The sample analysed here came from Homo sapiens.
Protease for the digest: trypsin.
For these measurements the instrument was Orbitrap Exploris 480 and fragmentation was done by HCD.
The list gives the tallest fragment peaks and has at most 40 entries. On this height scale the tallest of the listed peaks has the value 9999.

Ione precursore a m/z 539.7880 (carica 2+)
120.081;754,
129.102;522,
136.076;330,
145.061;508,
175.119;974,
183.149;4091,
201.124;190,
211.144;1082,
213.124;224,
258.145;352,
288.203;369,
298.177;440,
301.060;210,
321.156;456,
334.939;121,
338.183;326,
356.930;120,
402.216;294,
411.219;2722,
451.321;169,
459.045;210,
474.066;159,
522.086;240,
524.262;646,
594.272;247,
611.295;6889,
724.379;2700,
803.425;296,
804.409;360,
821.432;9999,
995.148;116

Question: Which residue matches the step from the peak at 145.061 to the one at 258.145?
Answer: The gap is 113.084, which matches leucine or isoleucine (L/I), residue mass 113.084.

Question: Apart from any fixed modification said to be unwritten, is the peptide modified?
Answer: No, nothing to report.

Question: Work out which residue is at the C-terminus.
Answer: It is arginine (R).

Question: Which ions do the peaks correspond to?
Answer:
y1: 175.12
y2: 338.18
y3: 524.26
y4: 611.30
y5: 724.38
y6: 821.43
y6^2: 411.22
b2: 145.06
b3: 258.15
y2-NH3: 321.16
y4-NH3: 594.27
y6-H2O: 803.43
y6-NH3: 804.41
y6-H2O^2: 402.22
internal-IP-CO: 183.15
internal-IS: 201.12
internal-IP: 211.14
internal-PIS: 298.18
imm. Y: 136.08

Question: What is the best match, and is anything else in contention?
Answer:
- SGIPISWYR | high, 99%

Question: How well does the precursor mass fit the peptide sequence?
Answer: Compared with the calculated m/z (539.7876), the error amounts to +0.7 ppm.

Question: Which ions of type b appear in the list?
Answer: b2 and b3.

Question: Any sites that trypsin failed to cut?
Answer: No, none.

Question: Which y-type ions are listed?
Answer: y1, y2, y3, y4, y5 and y6.